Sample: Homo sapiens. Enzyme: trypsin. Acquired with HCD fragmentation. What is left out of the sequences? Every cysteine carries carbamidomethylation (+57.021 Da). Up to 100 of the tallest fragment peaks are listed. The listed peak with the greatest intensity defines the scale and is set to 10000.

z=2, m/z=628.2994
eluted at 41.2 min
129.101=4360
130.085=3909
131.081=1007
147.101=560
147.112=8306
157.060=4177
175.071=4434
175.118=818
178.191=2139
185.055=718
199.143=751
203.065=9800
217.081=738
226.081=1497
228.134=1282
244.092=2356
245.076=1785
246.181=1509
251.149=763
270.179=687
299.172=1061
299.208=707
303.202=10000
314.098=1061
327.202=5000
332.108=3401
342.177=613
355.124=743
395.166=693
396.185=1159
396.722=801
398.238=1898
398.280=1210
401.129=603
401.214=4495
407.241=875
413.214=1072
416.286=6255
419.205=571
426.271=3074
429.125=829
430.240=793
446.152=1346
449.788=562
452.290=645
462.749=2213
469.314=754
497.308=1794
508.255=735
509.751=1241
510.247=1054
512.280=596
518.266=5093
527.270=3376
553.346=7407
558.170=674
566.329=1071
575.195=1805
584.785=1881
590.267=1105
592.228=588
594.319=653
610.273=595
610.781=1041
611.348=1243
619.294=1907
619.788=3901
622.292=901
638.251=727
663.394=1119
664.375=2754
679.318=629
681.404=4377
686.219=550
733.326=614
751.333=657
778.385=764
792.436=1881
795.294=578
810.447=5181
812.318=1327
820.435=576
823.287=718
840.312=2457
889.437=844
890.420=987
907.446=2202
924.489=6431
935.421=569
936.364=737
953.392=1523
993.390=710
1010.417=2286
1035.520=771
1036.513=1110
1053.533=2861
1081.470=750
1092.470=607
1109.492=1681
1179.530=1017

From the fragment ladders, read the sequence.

The precursor's neutral mass is 1254.584 Da, given m/z 628.2994 and charge 2+.

Take water plus a proton (19.018) as the start and read the y series from the C-terminus:
y1 147.112: +128.094 = K
y2 246.181: +99.069 = V
y3 303.202: +57.021 = G
y4 416.286: +113.084 = L/I
y5 553.346: +137.060 = H
y6 681.404: +128.058 = Q
y7 810.447: +129.043 = E
y8 924.489: +114.042 = N
y9 1053.533: +129.044 = E
The last y ion falls 202.06 short of MH+, which corresponds to a mass that would fit A + M, or D + S

b ladder from the N-terminus, baseline proton = 1.007:
b2 203.065: +202.058 = a mass that would fit A + M, or D + S
b3 332.108: +129.043 = E
b4 446.152: +114.044 = N
b5 575.195: +129.043 = E
b7 840.312: +265.117 = a mass that would fit H + Q
b8 953.392: +113.080 = L/I
b9 1010.417: +57.025 = G
b10 1109.492: +99.075 = V
End of the b ladder to MH+ - H2O: 128.09 = K

Sequence with mass gaps: <202.058>ENEQHLGVK. Any L could be I.

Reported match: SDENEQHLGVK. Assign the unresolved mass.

202.058 = SD (calculated 202.059)
The whole peptide comes to 1254.584 Da, against 1254.584 measured.

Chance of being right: 99%
Assignments: y3 (303.20), b2 (203.07), y1 (147.11), y5 (553.35), y8 (924.49), y4 (416.29), y7 (810.45), y9-H2O++ (518.27), a2 (175.07), y6 (681.40), y1-H2O (129.10), y1-NH3 (130.09), p-NH3++ (619.79), b3 (332.11), y9++ (527.27), y9 (1053.53), y6-NH3 (664.38), b7 (840.31), internal EN (244.09), b9 (1010.42), y8++ (462.75), p-H2O++ (619.29), y10++ (584.79), y7-H2O (792.44), b5 (575.20), internal DE (245.08), b10 (1109.49), b8 (953.39), y2 (246.18), internal EN-H2O (226.08), b4 (446.15), a7 (812.32), y9-NH3 (1036.51), b3-H2O (314.10), internal HLGV (407.24), b4-NH3 (429.13), y7-H2O++ (396.72), y9-H2O (1035.52), internal HL (251.15), internal DE-CO (217.08), b8-NH3 (936.36), internal EQHL (508.26), b2-H2O (185.06), b7-NH3 (823.29), b9-NH3 (993.39), internal EQH (395.17), internal LGV (270.18), b5-NH3 (558.17)